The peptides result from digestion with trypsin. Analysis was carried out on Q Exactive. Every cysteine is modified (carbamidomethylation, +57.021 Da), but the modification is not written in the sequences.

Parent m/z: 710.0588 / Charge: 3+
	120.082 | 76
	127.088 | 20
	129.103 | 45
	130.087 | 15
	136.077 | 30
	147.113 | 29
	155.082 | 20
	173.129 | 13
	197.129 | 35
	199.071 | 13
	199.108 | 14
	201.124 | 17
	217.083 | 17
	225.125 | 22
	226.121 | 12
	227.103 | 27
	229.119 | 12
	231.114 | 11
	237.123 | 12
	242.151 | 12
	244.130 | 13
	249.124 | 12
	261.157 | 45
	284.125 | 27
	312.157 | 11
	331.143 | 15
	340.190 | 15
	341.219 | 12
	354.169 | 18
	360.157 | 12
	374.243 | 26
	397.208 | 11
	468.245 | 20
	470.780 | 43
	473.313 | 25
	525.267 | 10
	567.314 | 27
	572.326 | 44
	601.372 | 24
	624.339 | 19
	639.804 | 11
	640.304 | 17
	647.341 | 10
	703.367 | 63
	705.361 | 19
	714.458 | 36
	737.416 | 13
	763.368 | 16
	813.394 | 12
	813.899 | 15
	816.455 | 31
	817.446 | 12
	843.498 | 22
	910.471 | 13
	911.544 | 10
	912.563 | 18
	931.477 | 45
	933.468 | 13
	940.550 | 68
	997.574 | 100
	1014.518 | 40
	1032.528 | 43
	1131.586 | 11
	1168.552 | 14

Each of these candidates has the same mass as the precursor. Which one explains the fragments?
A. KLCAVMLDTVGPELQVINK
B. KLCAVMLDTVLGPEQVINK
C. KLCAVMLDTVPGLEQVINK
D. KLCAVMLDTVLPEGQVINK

A, peptide KLCAVMLDTVGPELQVINK. b and y ions matched: 16 for A, 12 for B, 13 for C and 12 for D.

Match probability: 99%
Explained peaks: y9 = 997.574 | y8 = 940.550 | b6 = 703.367 | y1-H2O = 129.103 | y2 = 261.157 | b8 = 931.477 | b5 = 572.326 | y8^2 = 470.780 | b9 = 1032.528 | b9-H2O = 1014.518 | y6 = 714.458 | b7 = 816.455 | y1 = 147.113 | PE internal = 227.103 | GPE internal = 284.125 | PELQV internal = 567.314 | y3 = 374.243 | y4 = 473.313 | y5 = 601.372 | y7 = 843.498 | GP internal = 155.082 | GP-CO internal = 127.088 | PELQ internal = 468.245 | TV internal = 201.124 | DT internal = 217.083 | y1-NH3 = 130.087 | PEL internal = 340.190 | CAV internal = 331.143 | PE-CO internal = 199.108 | DT-H2O internal = 199.071 | y2-NH3 = 244.130 | TV-CO internal = 173.129 | LD internal = 229.119 | LQ internal = 242.151 | LQV internal = 341.219 | b10 = 1131.586 | GPEL internal = 397.208